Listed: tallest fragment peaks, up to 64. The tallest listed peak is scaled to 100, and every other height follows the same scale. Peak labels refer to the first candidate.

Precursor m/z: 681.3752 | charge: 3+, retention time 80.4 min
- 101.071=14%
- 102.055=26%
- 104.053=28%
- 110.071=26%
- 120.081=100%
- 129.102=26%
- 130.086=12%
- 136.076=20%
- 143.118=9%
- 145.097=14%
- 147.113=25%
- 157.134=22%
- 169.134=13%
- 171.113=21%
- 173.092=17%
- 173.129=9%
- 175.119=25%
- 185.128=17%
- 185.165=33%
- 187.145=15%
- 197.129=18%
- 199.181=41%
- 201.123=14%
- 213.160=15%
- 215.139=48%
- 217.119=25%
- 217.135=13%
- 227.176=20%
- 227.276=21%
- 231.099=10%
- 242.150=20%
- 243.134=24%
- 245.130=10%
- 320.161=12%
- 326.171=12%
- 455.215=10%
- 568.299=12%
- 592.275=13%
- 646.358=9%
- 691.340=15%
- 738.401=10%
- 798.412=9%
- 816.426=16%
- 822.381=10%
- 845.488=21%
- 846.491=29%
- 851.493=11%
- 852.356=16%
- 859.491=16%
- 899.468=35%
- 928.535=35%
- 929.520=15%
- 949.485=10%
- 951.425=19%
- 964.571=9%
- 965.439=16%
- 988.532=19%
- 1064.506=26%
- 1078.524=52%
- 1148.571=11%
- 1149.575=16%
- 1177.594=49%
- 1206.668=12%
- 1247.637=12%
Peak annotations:
y1 +R 175.12
y7 738.40
y8 +L 851.49
y9 +L 964.57
y11 +NQ 1206.67
b2 +TA 173.09
b3 +F 320.16
b9 949.49
a2 145.10
imm Q 101.07
imm M 104.05
imm H 110.07
imm F 120.08
Peptide call: TAFITAMVNQLLNIHAGAR at M+1
Match probability: 85%
Monoisotopic mass: 2040.0939 Da | Cleavages seen: 8 of 18 | Measured neutral mass: 2041.104 Da (M+1 peak) | Order taken from the database: T1-A2, I4-V8, N13-A18

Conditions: enzyme=trypsin. Peptide fragmentation: HCD.